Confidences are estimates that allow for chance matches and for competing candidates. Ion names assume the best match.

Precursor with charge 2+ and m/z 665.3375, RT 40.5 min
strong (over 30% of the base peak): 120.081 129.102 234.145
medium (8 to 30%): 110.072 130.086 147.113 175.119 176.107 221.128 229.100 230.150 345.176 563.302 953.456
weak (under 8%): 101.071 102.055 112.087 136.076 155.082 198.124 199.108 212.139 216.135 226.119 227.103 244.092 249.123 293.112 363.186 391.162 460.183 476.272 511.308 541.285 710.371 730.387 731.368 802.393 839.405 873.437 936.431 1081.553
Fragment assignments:
m/z 102.055: immonium E
m/z 120.081: immonium F
m/z 129.102: y1-H2O+
m/z 130.086: y1-NH3+
m/z 147.113: y1+
m/z 212.139: internal TK-H2O
m/z 216.135: y2-H2O+
m/z 221.128: a2+
m/z 230.150: internal TK
m/z 234.145: y2+
m/z 244.092: internal NE
m/z 249.123: b2+
m/z 345.176: y3-H2O+
m/z 363.186: y3+
m/z 391.162: internal NEF
m/z 476.272: y4+
m/z 541.285: y9++
m/z 563.302: y5+
m/z 710.371: y6+
m/z 839.405: y7+
m/z 936.431: y8-NH3+
m/z 953.456: y8+
m/z 1081.553: y9+
Shortlist:
1. FTKNEFSLESK (0.99)
Modified residues: none; Chemical formula: C60H92N14O20; Theoretical neutral mass: 1328.6612 Da; Precursor error: -0.6 ppm; Intensity explained: 76%; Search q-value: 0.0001; Measured neutral mass: 1328.660 Da

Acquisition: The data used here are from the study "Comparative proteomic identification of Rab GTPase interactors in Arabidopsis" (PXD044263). Organism(s): Arabidopsis thaliana. Recorded for this sample: strain: Col-0; material: roots; treatment: naphthyl acetic acid; dose: 5 µM; time: 3 days after treatment (17 days growth); medium: 0.3x Murashige and Skoog, 1% sucrose, liquid; extract: anti-GFP co-immunoprecipitation of crosslinked microsomes. Proteolysis was carried out with trypsin. Data were collected on Q Exactive.